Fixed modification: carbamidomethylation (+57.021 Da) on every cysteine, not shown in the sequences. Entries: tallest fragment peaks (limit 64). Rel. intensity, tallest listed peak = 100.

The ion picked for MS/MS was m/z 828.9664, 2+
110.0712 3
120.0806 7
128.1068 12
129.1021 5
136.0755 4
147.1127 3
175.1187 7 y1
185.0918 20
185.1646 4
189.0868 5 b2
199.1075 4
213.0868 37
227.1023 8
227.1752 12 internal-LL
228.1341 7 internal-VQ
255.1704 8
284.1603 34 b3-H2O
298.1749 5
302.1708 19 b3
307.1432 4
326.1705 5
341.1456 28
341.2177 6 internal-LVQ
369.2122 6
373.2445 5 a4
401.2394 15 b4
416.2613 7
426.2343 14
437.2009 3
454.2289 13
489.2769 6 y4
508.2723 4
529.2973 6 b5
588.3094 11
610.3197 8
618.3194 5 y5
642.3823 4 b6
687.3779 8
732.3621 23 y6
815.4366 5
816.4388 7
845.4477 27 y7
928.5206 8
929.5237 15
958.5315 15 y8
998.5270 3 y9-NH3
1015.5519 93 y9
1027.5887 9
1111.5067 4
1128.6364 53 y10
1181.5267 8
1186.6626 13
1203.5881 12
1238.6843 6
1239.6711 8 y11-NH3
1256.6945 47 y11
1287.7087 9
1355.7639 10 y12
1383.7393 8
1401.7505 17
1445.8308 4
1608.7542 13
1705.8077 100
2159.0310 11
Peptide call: STLVQLGLLNESNLR (very high, 99%)
Modifications: none
Precursor error: -1.4 ppm
Matched intensity: 46%
Backbone bonds with an ion: 11 of 14
Precursor neutral mass: 1655.918 Da

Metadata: Organism of origin: Nicotiana benthamiana. The sample: material: leaf nuclear fractions and isolated Cajal bodies; extract: fluorescence-activated sorted nuclei and particles, crosslink reversed; method: label-free, Orbitrap Exploris 480, top20 HCD; pooled peak list. The digestion used trypsin. Where isotope peaks gave a fragment's charge, it was converted to its singly charged m/z.